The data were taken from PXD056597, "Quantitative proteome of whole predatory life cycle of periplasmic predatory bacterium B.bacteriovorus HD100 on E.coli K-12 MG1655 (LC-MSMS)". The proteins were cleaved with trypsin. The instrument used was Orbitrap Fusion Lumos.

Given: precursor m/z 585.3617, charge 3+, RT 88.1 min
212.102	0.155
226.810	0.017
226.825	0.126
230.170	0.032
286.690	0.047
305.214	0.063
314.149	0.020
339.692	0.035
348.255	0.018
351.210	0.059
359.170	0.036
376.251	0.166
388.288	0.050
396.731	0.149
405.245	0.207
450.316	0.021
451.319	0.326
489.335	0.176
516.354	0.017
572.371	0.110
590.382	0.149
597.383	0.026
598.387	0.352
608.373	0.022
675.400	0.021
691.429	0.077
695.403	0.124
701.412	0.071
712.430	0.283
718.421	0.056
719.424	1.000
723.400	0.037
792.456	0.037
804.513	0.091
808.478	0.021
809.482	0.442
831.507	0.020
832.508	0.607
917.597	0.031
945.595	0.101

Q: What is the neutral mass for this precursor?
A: The calculation (m/z − 1.00728) × 3 returns 1753.063 Da.

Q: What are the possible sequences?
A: (tmtpro)-ALTELIPNFK(tmtpro), very strong

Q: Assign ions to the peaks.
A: internal PN = 212.10, cleaved tag = 305.21, a1 = 348.26, internal PNF = 359.17, b1 = 376.25, y4-NH3²⁺ = 396.73, y4²⁺ = 405.25, y1 = 451.32, b2 = 489.34, b3-H2O = 572.37, b3 = 590.38, y2 = 598.39, a4 = 691.43, y3-NH3 = 695.40, b4-H2O = 701.41, y3 = 712.43, b4 = 719.42, y4-NH3 = 792.46, a5 = 804.51, y4 = 809.48, b5 = 832.51, a6 = 917.60, b6 = 945.60

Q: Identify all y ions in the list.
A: y1, y2, y3 and y4.

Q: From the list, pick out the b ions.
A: b1, b2, b3, b4, b5 and b6.